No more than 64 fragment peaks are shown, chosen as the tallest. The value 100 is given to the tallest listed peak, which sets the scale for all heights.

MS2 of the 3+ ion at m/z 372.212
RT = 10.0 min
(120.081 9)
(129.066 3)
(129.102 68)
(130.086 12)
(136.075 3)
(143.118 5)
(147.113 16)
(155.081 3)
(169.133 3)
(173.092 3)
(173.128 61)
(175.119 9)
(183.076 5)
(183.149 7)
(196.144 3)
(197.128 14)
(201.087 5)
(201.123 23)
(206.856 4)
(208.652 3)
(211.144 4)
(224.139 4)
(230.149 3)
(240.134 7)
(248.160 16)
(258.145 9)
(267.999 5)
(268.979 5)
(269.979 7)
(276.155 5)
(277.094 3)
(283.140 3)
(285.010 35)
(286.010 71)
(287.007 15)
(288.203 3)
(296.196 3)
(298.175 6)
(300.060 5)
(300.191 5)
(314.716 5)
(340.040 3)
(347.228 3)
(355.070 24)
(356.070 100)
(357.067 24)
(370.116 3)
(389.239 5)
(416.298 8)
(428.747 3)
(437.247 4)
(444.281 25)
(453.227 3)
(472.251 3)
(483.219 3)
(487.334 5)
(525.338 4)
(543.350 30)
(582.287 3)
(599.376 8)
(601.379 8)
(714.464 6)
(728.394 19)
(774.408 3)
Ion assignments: 147.113 = y(1), 416.298 = y(3), 208.652 = y(3)^2, 774.408 = y(6), 437.247 = y(7)^2, 129.102 = y(1)-H2O, 130.086 = y(1)-NH3, 224.139 = b(2)-H2O
Match: QLVNEDLRK [fairly high]
PTMs: none | Calculated mass: 1113.6142 Da | Share of listed intensity explained: 15% | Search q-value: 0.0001 | Observed mass: 1113.614 Da | Order not shown by the fragments: Q1-L2, N4-D6, L7-R8

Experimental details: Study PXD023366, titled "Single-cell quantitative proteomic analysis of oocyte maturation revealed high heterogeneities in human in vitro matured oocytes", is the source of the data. Biological source: Homo sapiens. Sample conditions: material: oocyte (single cell); time: germinal vesicle stage; treatment: none (immature). The proteins were cleaved with trypsin. Recorded with HCD fragmentation (instrument: Q Exactive HF).